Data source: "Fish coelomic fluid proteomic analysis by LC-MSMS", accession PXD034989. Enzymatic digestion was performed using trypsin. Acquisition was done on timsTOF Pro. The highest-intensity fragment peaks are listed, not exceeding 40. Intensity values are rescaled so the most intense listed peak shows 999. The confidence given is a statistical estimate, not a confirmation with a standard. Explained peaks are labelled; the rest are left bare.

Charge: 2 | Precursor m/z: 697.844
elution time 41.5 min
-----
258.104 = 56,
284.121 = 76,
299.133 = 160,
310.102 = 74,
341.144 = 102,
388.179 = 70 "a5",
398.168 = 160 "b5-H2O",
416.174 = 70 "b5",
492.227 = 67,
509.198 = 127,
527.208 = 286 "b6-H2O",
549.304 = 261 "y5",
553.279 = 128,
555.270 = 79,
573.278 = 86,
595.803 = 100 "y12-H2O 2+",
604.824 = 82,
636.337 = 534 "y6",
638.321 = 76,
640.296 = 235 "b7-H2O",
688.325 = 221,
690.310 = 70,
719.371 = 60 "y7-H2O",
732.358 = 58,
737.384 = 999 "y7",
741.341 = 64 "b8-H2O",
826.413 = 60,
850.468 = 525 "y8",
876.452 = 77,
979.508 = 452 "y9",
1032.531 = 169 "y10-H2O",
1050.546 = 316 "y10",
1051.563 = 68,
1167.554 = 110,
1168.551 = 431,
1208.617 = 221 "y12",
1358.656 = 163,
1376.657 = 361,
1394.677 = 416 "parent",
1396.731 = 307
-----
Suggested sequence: GEGTAELTSGMITK
Reliability: 0.99
Alternatives: -
Modifications: none | Calculated mass: 1393.6759 Da | Explained intensity: 62% | Backbone bonds with an ion: 7 of 13 | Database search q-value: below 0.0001 | Observed mass: 1393.673 Da